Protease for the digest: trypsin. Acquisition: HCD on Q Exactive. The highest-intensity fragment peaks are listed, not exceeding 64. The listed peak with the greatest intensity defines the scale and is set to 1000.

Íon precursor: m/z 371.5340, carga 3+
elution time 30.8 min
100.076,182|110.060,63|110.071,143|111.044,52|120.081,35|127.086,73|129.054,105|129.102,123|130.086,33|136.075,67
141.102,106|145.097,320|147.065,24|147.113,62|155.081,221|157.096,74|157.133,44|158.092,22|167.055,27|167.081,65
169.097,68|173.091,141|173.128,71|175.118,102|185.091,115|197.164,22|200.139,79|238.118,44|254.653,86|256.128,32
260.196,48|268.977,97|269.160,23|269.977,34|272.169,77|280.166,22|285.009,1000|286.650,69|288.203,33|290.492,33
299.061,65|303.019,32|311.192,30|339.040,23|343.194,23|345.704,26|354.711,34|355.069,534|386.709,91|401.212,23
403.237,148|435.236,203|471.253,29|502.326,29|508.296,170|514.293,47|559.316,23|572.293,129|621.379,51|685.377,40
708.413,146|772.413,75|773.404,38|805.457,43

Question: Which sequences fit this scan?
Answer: ATAPSIHM[+15.9949]IR
Estimated confidence: 99%
Next best: none

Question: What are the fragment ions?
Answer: {"110.07": "imm. H", "145.10": "a2+", "155.08": "b2-H2O+", "158.09": "y1-NH3+", "173.09": "b2+", "175.12": "y1+", "238.12": "internal APS-H2O", "254.65": "y4-CH4SO++", "256.13": "internal APS", "286.65": "y4++", "288.20": "y2+", "290.49": "y7+++", "311.19": "y5-CH4SO++", "343.19": "y5++", "354.71": "y6-CH4SO++", "386.71": "y6++", "435.24": "y3+", "508.30": "y4-CH4SO+", "572.29": "y4+", "621.38": "y5-CH4SO+", "685.38": "y5+", "708.41": "y6-CH4SO+", "772.41": "y6+"}